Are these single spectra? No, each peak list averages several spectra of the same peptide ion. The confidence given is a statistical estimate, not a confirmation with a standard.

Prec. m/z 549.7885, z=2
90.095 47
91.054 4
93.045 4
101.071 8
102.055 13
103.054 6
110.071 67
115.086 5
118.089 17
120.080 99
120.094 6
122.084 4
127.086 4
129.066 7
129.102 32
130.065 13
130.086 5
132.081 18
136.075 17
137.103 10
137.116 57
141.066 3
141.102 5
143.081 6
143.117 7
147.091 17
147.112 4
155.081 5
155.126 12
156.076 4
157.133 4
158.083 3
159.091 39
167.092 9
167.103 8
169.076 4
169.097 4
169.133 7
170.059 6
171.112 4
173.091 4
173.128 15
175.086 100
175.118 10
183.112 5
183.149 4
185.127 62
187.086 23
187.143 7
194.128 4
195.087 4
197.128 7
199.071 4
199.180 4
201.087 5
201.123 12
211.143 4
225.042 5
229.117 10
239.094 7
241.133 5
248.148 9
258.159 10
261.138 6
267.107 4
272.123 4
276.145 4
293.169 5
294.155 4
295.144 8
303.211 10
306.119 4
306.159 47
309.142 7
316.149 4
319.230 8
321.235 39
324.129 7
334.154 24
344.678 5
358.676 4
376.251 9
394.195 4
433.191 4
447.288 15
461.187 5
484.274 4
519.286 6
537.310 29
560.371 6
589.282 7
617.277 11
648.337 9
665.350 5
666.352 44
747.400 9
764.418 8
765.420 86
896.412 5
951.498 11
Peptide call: FWVESEK(+8.01)R(+10.01)
Conf.: high, 99%
Also possible: none
Share of listed intensity explained: 37% | Species: Escherichia coli | Order not shown by the fragments: S5-E6
Marked peaks: 120.080 is immonium F, 765.420 is y6, 185.127 is y1, 306.159 is a2, 666.352 is y5, 159.091 is immonium W, 321.235 is y2, 537.310 is y4, 334.154 is b2, 102.055 is immonium E, 951.498 is y7, 648.337 is y5-H2O, 316.149 is internal-VES

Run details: The sample material stems from Escherichia coli. Precursor fragmentation: HCD.